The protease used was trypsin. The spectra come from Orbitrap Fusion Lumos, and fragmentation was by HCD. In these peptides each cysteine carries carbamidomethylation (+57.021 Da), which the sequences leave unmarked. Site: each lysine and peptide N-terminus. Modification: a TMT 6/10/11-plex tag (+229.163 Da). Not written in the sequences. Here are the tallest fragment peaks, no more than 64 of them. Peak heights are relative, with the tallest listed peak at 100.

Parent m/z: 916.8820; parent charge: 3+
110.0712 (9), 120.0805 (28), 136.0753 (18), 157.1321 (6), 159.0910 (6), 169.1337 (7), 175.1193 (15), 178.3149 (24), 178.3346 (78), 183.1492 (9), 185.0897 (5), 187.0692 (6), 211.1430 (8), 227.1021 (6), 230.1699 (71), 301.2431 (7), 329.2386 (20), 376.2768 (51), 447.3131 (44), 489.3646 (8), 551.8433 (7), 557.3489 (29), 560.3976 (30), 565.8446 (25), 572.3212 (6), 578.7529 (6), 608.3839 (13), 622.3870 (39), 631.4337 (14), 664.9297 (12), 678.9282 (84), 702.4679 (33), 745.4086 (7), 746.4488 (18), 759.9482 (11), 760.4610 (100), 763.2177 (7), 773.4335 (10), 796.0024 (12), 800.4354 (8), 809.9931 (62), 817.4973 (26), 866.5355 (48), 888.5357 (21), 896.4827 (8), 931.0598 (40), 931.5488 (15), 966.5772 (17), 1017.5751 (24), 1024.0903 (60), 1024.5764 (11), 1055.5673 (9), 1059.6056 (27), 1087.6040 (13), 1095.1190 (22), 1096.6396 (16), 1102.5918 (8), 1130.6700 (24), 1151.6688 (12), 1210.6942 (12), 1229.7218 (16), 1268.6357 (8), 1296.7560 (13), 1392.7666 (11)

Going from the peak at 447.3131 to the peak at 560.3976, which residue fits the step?
The match is leucine or isoleucine (L/I): gap 113.0845, residue mass 113.0841.

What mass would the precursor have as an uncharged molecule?
Multiplying (m/z − 1.00728) by 3 gives a neutral mass of 2747.624 Da.

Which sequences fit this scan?
VLDSEKLLYVLEADAAIAK
How sure: 99%

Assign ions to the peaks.
760.46 [b9(2+)], 678.93 [b8(2+)], 230.17 [tag ion], 809.99 [b10(2+)], 1024.09 [b14(2+)], 376.28 [y1], 866.54 [b11(2+)], 447.31 [y2], 931.06 [b12(2+)], 622.39 [b7(2+)], 702.47 [y5], 560.40 [y3], 557.35 [b3], 1059.61 [b15(2+)], 817.50 [y6], 565.84 [b6(2+)], 1017.58 [y8], 1095.12 [b16(2+)], 888.54 [y7], 329.24 [b1], 136.08 [Imm-Y], 966.58 [b13(2+)], 1096.64 [y16(2+)], 1229.72 [y10], 631.43 [y4], 1210.69 [y18(2+)], 1151.67 [b17(2+)], 301.24 [a1], 187.07 [internal-AD]

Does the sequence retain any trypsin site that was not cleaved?
Number missed: 1, directly after K6.